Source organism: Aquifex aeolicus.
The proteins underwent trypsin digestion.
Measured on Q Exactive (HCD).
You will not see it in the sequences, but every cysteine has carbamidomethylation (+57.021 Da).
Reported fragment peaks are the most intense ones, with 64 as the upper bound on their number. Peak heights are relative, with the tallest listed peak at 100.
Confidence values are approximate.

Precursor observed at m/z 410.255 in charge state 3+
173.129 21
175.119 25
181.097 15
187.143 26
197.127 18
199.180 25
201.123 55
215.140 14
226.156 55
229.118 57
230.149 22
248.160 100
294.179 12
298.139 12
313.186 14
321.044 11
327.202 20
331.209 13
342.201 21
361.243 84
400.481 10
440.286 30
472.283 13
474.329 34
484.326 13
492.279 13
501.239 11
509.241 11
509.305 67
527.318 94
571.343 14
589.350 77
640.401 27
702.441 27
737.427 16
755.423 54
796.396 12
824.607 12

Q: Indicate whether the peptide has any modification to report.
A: No.

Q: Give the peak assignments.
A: y2+ +TK (248.16), y3+ +L (361.24), y4+ +L (474.33), y5+ +D (589.35), y6+ +L (702.44), b2+ +KP (226.16), b3+ +T (327.20), b4+ +I (440.29), b5+ +S (527.32), b6+ +L (640.40), b7+ +D (755.42), y2-H2O+ (230.15), y5-H2O+ (571.34), b5-H2O+ (509.31), b7-H2O+ (737.43), internal IS-CO (173.13), internal TI-CO (187.14), internal TI-H2O (197.13), internal IS (201.12), internal TI (215.14), internal LD (229.12), internal LDL (342.20)

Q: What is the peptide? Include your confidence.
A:
* KPTISLDLLTK [firm]